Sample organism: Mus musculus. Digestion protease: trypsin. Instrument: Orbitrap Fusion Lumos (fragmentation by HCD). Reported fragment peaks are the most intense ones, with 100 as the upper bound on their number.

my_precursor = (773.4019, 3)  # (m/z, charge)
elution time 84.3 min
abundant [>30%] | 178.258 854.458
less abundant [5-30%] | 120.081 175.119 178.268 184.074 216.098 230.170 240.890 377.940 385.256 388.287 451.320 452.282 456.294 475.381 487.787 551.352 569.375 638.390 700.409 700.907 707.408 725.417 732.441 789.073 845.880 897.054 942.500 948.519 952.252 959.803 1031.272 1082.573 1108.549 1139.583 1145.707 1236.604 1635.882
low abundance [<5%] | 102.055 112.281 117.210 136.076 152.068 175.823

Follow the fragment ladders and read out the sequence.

Neutral mass 2317.184 Da (precursor m/z 773.4019, 3+).

Start at 19.018 (water plus a proton) and follow the y series from the C-terminus:
y1 175.119: +156.101 = R
y3 385.256: +210.137 = tentatively L/I + P, order unknown
y4 456.294: +71.038 = A
y5 569.375: +113.081 = L/I
y6 732.441: +163.066 = Y
y8 948.519: +216.078 = tentatively D + T, or E + S, order unknown
y9 1108.549: +160.030 = C(+57.02)
y 1236.604: +128.055 = tentatively Q, or A + G, order unknown
From the final y ion to the whole peptide (MH+): 1081.59 = a stretch that the mass alone does not identify

b ladder from the N-terminus, baseline proton = 1.007:
b1 452.282: +451.275 = F with the terminal +304.21
b2 551.352: +99.070 = V
b3 638.390: +87.038 = S
b4 725.417: +87.027 = S
b5 854.458: +129.041 = E
b7 1082.573: +228.115 = tentatively D + L/I, or E + V, order unknown
b8 1139.583: +57.010 = G

From b 1139.583, y 1108.549 and the neutral mass: 71.07 = A

These steps get as far as [TMTpro]-FVSSE[gap 228.115]GAC[Carbamidomethyl][gap 216.078]YLA[gap 210.137]R, leaving the gaps open. L = Leu or Ile.

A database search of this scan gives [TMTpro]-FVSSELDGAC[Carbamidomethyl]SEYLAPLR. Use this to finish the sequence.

- LD: calculated 228.111, observed 228.115
- SE: calculated 216.075, observed 216.078
- PL: calculated 210.137, observed 210.137
Its calculated mass is 2317.158 Da, and the precursor gives 2317.184.

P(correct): 90%
What each peak is:
* 102.055 = immonium E
* 120.081 = immonium F
* 136.076 = immonium Y
* 175.119 = y1
* 385.256 = y3
* 452.282 = b1
* 456.294 = y4
* 551.352 = b2
* 569.375 = y5
* 638.390 = b3
* 707.408 = b4-18
* 725.417 = b4
* 732.441 = y6
* 854.458 = b5
* 948.519 = y8
* 1082.573 = b7
* 1108.549 = y9
* 1139.583 = b8
* 1236.604 = y11